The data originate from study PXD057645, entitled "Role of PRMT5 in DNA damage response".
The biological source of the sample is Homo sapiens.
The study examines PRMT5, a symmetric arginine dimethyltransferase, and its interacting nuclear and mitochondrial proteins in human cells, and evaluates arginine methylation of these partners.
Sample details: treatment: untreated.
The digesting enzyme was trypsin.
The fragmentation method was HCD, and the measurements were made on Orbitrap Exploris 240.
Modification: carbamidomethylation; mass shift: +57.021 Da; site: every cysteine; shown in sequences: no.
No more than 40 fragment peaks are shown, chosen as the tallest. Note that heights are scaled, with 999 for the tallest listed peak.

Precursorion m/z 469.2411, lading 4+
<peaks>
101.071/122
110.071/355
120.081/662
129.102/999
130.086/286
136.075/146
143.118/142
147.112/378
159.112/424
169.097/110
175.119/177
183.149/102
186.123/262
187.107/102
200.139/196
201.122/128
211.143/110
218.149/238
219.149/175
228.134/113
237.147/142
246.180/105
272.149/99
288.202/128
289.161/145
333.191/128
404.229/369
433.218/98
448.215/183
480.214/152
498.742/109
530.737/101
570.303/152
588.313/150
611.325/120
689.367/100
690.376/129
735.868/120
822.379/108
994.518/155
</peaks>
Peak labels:
  101.07 a2
  110.07 imm. H
  120.08 b3-H2O^2+
  129.10 y1-H2O
  130.09 y1-NH3
  147.11 y1
  159.11 y3^2+
  186.12 internal GK
  200.14 y2-H2O
  201.12 y2-NH3
  218.15 y2
  333.19 internal GKF
  404.23 b4
  448.22 y8-CH4SO^2+
  480.21 y8^2+
  498.74 y9-CH4SO^2+
  530.74 y9^2+
  570.30 b6-H2O
  588.31 b6
  735.87 y13^2+
Sequence: AGKFPSLLTHN[Deamidated]ENM[Oxidation]VAK
Match confidence: 0.55
Competing matches: AGKFPSLLTHNEN[Deamidated]M[Oxidation]VAK, probability 0.40
Taxon: Homo sapiens